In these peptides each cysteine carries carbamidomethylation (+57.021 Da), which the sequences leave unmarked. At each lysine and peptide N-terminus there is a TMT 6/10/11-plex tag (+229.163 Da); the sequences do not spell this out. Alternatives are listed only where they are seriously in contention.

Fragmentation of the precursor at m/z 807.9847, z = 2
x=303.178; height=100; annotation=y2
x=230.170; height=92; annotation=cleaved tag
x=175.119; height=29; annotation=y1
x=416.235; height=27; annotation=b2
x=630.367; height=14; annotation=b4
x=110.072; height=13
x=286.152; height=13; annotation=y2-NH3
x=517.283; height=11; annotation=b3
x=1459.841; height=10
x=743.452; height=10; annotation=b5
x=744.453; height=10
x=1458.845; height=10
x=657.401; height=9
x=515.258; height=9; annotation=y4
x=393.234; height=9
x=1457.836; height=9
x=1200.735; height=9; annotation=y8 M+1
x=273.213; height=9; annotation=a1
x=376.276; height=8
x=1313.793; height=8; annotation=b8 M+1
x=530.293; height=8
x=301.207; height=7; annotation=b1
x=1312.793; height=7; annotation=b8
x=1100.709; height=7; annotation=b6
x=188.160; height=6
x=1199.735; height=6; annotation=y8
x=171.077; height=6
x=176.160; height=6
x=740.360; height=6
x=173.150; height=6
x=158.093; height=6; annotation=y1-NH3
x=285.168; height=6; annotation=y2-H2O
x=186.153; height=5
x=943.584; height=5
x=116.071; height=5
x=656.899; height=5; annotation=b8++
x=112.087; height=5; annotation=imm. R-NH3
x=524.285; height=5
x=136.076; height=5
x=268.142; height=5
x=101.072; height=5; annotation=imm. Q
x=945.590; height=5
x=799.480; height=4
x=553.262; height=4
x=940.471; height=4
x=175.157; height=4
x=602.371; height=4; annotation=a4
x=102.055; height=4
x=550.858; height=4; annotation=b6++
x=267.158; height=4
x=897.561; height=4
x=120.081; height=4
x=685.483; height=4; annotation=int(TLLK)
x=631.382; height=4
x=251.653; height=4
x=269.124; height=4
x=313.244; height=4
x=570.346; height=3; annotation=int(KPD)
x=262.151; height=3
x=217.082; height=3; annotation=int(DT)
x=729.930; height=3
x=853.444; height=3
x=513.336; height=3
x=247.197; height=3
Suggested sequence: ADTLLKPDQR (prob. 0.99)
Modified residues: only the fixed ones; Elemental formula: C65[13C]8H125N17[15N]2O21; Monoisotopic mass: 1613.9507 Da; Matched intensity: 65%; Bonds covered: 8 of 9; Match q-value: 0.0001; Protein match: Titin (Ttn, A2ASS6); Protein's organism: Mus musculus; Neutral mass: 1613.955 Da; Order not shown by the fragments: P7-D8

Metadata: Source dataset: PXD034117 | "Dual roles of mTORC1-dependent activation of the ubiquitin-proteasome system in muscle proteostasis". The sample was prepared from Mus musculus. Experimental condition: material: skeletal muscle. Peptides were generated by digestion with trypsin. Run on Q Exactive HF.